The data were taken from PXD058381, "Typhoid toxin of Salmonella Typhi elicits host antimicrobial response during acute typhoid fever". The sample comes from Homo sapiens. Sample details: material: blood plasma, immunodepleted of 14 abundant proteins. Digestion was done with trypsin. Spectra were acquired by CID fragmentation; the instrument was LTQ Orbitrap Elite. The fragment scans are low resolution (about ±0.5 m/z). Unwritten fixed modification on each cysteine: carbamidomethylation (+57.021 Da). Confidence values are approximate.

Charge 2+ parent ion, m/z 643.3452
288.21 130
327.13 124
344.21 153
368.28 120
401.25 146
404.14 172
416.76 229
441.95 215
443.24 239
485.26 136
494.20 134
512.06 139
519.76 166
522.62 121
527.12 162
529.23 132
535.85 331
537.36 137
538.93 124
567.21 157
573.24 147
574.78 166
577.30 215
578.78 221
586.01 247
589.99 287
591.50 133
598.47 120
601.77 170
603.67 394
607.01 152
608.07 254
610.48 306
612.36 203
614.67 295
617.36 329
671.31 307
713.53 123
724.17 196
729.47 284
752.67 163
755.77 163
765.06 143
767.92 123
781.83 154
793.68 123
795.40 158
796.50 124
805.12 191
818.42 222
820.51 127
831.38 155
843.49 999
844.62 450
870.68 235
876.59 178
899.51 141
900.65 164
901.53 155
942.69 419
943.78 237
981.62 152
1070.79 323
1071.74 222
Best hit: TNQVNS(fo)GGVLLR
ID confidence: strong, 90%
Mods: formylation on S6 | Elemental formula: C53H92N18O19 | Calculated monoisotopic mass: 1284.6786 Da | Explained intensity: 34% | Cleavages seen: 6 of 11 | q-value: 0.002 | Source protein: Complement C1q subcomponent subunit C (C1QC, P02747) | Protein's organism: Homo sapiens | Measured neutral mass: 1284.676 Da
Peaks accounted for: 288.21 = y2 | 327.13 = b3-NH3 | 344.21 = b3 | 401.25 = y3 | 443.24 = b4 | 535.85 = y10 2+ | 614.67 = y6 | 729.47 = b7 or y7 | 843.49 = y8 | 844.62 = y8 iso1 | 942.69 = y9 | 943.78 = y9 iso1 | 981.62 = b10-NH3 | 1070.79 = y10 | 1071.74 = y10 iso1